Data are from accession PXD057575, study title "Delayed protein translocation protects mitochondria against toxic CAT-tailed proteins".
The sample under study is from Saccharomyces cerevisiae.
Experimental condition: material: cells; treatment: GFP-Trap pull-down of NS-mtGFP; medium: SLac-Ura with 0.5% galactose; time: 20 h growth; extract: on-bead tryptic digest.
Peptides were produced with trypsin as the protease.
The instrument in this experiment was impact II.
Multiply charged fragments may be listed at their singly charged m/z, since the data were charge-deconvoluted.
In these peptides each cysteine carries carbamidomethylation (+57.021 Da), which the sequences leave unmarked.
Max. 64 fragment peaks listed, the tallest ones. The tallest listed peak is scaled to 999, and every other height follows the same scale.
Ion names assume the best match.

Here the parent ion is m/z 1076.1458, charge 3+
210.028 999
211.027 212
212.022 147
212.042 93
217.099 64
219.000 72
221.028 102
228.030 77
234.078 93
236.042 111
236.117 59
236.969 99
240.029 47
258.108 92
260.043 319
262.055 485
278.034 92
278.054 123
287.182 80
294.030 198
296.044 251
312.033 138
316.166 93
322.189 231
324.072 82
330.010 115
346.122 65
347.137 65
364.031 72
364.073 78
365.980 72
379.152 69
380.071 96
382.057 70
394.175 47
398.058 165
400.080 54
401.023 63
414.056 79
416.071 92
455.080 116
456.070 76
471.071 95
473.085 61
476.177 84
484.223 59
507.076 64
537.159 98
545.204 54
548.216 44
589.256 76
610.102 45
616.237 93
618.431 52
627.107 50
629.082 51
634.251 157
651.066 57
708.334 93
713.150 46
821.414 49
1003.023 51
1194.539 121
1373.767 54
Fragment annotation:
322.189: y2 +FR
708.334: y6
821.414: y7 +L
1194.539: y11
347.137: b3 +AM[+15.9949]Q
476.177: b4 +E
634.251: b6 +AS
589.256: y11-NH3^2
616.237: b6-H2O
ID: AM[+15.9949]QEASPEDTEETLNQIEGDNSLEAADFR - good
Calculated monoisotopic mass: 3225.3892 Da; Organism: Saccharomyces cerevisiae; Precursor neutral mass: 3225.416 Da